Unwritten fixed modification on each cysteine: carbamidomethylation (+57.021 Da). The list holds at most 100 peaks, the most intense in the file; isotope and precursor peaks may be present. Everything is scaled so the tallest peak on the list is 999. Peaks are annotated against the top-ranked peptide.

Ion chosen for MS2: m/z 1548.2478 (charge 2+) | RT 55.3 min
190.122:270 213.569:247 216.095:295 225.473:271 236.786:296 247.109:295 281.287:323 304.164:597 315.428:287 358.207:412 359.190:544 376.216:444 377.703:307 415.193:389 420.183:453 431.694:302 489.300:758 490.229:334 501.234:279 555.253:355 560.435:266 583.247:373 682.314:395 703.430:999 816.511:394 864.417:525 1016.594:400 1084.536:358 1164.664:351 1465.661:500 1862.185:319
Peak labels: 376.216 = y3, 489.300 = y4, 703.430 = y6, 816.511 = y7, 1016.594 = y9, 1084.536 = y20++, 583.247 = b5, 682.314 = b6, 358.207 = y3-H2O, 359.190 = y3-NH3, 864.417 = b8-CH4SO, 555.253 = a5, 216.095 = internal-SQ, 247.109 = internal-VM[Oxidation], 304.164 = internal-GFV, 420.183 = internal-SQGF
Best candidate: YSQGFVVM[Oxidation]PGGFGTLDEMFEAITLIQTK, probability 80%; YSQGFVVMPGGFGTLDEM[Oxidation]FEAITLIQTK, probability 10%
Source protein: Cytokinin riboside 5'-monophosphate phosphoribohydrolase (Fjoh_4510, A5FBB5)
Position in protein: 148-175
Organism: Flavobacterium johnsoniae

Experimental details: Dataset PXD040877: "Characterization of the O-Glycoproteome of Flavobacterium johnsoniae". The sample was sourced from Flavobacterium johnsoniae UW101. Sample details: strain: UW101; material: soluble fraction; extract: SDS-PAGE gel bands, trypsin digest. Enzyme used for proteolysis: trypsin. Spectra were acquired on Orbitrap Fusion Lumos.